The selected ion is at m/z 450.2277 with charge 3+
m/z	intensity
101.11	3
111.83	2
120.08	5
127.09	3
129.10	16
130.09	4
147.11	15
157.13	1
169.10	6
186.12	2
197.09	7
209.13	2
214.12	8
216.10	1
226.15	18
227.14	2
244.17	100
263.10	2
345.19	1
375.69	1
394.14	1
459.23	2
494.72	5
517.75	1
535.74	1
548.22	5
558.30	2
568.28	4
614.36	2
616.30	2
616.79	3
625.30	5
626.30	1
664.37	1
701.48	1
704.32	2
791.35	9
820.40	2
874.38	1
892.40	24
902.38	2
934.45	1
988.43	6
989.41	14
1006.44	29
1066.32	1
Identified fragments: 147.11 y1 | 244.17 y2 | 517.75 y9^2+ | 568.28 y10^2+ | 625.30 y11^2+ | 214.12 b2 | 558.30 b5 | 129.10 y1-H2O | 130.09 y1-NH3 | 226.15 y2-H2O | 227.14 y2-NH3 | 616.30 y11-H2O^2+ | 616.79 y11-NH3^2+ | 197.09 b2-NH3 | 186.12 a2 | 216.10 NT internal | 263.10 FD internal | 345.19 TSR internal | 394.14 MFD internal | 459.23 NTSR internal | 548.22 PGMFD internal | 101.11 immonium K | 120.08 immonium F
Candidate: VNTSRPGMFDPK
Est. probability: 99%
Formula: C58H93N17O18S; Error: +0.6 ppm; Intensity explained: 64%; Bonds covered: 6 of 11; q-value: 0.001; Precursor neutral mass: 1347.661 Da

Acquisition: Sample from Marchantia polymorpha. Sample conditions: run type: fraction series; material: thallus with rhizoids; pooled conditions: Tak-1, Tak-2, Mpfer-1, Mpmri-1; extract: strong cation exchange fractionation; fraction: SCX fraction 8. The proteins were cleaved with trypsin. Instrument used: Q Exactive Plus. Fragmentation used: HCD.